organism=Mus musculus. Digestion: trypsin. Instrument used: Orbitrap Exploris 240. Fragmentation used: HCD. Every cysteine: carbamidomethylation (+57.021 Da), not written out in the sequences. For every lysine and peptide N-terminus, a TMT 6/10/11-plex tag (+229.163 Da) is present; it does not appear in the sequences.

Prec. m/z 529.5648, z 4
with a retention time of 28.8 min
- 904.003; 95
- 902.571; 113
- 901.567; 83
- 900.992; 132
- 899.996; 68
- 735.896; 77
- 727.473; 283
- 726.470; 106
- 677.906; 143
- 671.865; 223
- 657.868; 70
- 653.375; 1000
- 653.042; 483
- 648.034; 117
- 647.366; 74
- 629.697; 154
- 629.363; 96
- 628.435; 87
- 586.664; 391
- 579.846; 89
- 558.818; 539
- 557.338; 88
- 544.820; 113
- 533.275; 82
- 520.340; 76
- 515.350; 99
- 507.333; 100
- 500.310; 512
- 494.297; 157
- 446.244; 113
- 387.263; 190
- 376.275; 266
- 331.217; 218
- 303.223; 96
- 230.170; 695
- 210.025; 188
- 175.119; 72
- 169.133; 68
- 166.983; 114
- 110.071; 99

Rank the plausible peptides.
SESPKEPEQLRK - confident, 99%

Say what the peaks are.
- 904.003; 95 [?]
- 902.571; 113 [?]
- 901.567; 83 [?]
- 900.992; 132 [?]
- 899.996; 68 [?]
- 735.896; 77 [b9++]
- 727.473; 283 [?]
- 726.470; 106 [?]
- 677.906; 143 [?]
- 671.865; 223 [b8++]
- 657.868; 70 [?]
- 653.375; 1000 [?]
- 653.042; 483 [?]
- 648.034; 117 [?]
- 647.366; 74 [?]
- 629.697; 154 [?]
- 629.363; 96 [?]
- 628.435; 87 [y3-NH3]
- 586.664; 391 [?]
- 579.846; 89 [?]
- 558.818; 539 [b6++]
- 557.338; 88 [y10+++]
- 544.820; 113 [?]
- 533.275; 82 [b3]
- 520.340; 76 [?]
- 515.350; 99 [y2-NH3]
- 507.333; 100 [?]
- 500.310; 512 [y6++]
- 494.297; 157 [b5++]
- 446.244; 113 [b2]
- 387.263; 190 [y4++]
- 376.275; 266 [y1]
- 331.217; 218 [?]
- 303.223; 96 [?]
- 230.170; 695 [cleaved tag]
- 210.025; 188 [?]
- 175.119; 72 [?]
- 169.133; 68 [?]
- 166.983; 114 [?]
- 110.071; 99 [?]

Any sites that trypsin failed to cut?
2; cleavage was missed after K5 and R11.

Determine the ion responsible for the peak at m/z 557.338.
At m/z 557.338: y10+++, corresponding to the last 10 residues (SPKEPEQLRK), charge 3+.